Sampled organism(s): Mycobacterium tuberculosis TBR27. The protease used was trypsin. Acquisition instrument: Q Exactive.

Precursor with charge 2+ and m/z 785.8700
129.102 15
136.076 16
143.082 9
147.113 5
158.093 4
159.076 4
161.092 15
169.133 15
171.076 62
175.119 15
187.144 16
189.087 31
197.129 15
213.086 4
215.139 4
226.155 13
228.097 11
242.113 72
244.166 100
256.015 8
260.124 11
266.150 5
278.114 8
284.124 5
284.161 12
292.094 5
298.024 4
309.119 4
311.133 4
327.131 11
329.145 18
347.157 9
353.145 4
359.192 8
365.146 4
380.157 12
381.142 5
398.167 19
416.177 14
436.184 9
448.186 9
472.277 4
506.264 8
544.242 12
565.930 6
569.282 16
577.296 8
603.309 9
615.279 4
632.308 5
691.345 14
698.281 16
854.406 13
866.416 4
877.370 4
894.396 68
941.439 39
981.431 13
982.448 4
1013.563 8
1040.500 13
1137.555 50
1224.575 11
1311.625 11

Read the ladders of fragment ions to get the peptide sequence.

The precursor sits at m/z 785.8700 with charge 2+, so the neutral mass is 1569.725 Da.

y series read C-terminus first; origin at water plus a proton (19.018):
y1 147.113: +128.095 = K
y2 244.166: +97.053 = P
y3 359.192: +115.026 = D
y4 506.264: +147.072 = F
y5 577.296: +71.032 = A
y6 691.345: +114.049 = N
y7 854.406: +163.061 = Y
y8 941.439: +87.033 = S
y9 1040.500: +99.061 = V
y10 1137.555: +97.055 = P
y11 1224.575: +87.020 = S
y12 1311.625: +87.050 = S
Final y -> MH+: 259.11 = tentatively C(+57.02) + V, or M + Q, order unknown

The b series goes from the N-terminus, and its starting value is a proton (1.007):
b2 189.087: +188.080 = tentatively G + M, or S + T, order unknown
b3 260.124: +71.037 = A
b4 347.157: +87.033 = S

These steps get as far as (188.080 Da)ASSPVSYNAFDPK, leaving the gaps open.

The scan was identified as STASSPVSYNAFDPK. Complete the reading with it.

188.080 = ST (calculated 188.080)
The whole peptide comes to 1569.731 Da, against 1569.725 measured.

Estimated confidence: 0.99
Assignments:
129.102	y1-H2O
136.076	imm(Y)
147.113	y1
159.076	int. AS
161.092	a2
169.133	int. PV-CO
171.076	b2-H2O
189.087	b2
197.129	int. PV
213.086	int. DP
226.155	y2-H2O
242.113	b3-H2O
244.166	y2
260.124	b3
266.150	int. SPV-H2O
278.114	int. YN
284.161	int. SPV
329.145	b4-H2O
347.157	b4
359.192	y3
365.146	int. SYN
416.177	b5-H2O
436.184	int. SYNA
448.186	int. NAFD
506.264	y4
569.282	y10++
577.296	y5
632.308	int. PVSYNA
691.345	y6
854.406	y7
941.439	y8
1040.500	y9
1137.555	y10
1224.575	y11
1311.625	y12